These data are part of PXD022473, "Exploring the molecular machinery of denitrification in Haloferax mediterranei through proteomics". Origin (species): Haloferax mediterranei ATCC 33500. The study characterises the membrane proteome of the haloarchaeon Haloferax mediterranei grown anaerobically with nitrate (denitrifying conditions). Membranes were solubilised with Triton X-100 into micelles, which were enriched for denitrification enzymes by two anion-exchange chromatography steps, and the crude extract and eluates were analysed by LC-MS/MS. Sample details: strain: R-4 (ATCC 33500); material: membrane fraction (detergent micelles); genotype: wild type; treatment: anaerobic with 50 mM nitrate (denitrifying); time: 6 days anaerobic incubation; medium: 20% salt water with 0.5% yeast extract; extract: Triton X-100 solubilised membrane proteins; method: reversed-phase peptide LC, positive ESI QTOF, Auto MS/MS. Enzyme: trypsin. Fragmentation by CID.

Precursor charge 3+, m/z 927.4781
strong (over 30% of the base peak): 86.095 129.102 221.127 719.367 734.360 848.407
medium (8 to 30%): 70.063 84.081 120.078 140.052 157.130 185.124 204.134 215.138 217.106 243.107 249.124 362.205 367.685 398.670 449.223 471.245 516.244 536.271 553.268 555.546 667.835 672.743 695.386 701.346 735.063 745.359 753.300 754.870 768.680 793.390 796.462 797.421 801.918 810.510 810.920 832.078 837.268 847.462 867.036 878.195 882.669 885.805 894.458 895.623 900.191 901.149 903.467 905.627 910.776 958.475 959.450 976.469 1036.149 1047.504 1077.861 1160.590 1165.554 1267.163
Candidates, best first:
1. TFDELLKPEFEGTLLAQNPTSSGTGK (prob. 90%)
Mass error: +7.5 ppm
Cleavages seen: 11 of 25
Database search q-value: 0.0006
Organism: Haloferax mediterranei
Precursor neutral mass: 2779.412 Da
Order not shown by the fragments: T1-F2, D3-L6, P8-L14, P19-T20, G23-T24, G25-K26
Assigned peaks:
y2 +GK	204.134
y4 +GT	362.205
y6 +SS	536.271
y8 +PT	734.360
y8++	367.685
y9 +N	848.407
y10 +Q	976.469
y11 +A	1047.504
y12 +L	1160.590
b2 +TF	249.124
b6	719.367
b7 +K	847.462
b14++	810.920
y1-H2O	129.102
y10-H2O	958.475
y10-NH3	959.450
b6-H2O	701.346
b13-H2O++	745.359
b14-H2O++	801.918
b16-NH3++	894.458
a2	221.127
int. TL	215.138
int. QN	243.107
int. DELL	471.245
immonium P	70.063
immonium K-NH3	84.081
immonium L/I	86.095
immonium F	120.078